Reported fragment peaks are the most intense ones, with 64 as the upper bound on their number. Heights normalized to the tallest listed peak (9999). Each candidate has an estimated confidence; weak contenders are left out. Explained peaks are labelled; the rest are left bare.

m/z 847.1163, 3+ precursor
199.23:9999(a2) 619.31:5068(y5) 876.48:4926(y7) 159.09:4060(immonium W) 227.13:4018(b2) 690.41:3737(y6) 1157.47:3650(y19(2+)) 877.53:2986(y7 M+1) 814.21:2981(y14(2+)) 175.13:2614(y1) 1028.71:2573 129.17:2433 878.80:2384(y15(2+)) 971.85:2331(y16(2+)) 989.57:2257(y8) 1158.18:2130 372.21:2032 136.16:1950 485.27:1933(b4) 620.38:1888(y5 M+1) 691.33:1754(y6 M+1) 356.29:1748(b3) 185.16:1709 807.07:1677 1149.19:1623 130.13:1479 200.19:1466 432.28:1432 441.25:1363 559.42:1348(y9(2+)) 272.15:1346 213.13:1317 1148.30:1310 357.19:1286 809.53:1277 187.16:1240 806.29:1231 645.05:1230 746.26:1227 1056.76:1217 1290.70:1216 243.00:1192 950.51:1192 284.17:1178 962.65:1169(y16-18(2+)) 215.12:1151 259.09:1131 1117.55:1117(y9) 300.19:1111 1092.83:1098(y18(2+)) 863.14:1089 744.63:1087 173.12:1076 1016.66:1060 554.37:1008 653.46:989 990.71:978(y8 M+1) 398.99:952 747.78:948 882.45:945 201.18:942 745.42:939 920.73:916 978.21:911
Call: LIEELWEHTVGDKLWAPTFVR
Certainty: 99%
PTMs: none
Molecular formula: C120H179N29O32
Calculated mass: 2538.3271 Da
Matched intensity: 54%
Backbone bonds with an ion: 12 of 20

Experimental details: Sample species: Mycolicibacterium smegmatis. Cells grown in 7H9 to OD600 0.8, lysed by lysozyme, bead-beating and sonication; proteins run briefly on SDS-PAGE, in-gel trypsin digestion; nanoLC on Orbitrap Fusion, HCD, label-free. Sample conditions: material: whole cells; medium: Middlebrook 7H9; time: mid-exponential phase (OD600 0.8); genotype: nagA deletion mutant. enzyme=trypsin. Acquisition instrument: Orbitrap Fusion. MS2 resolution: low (0.5 m/z tolerance).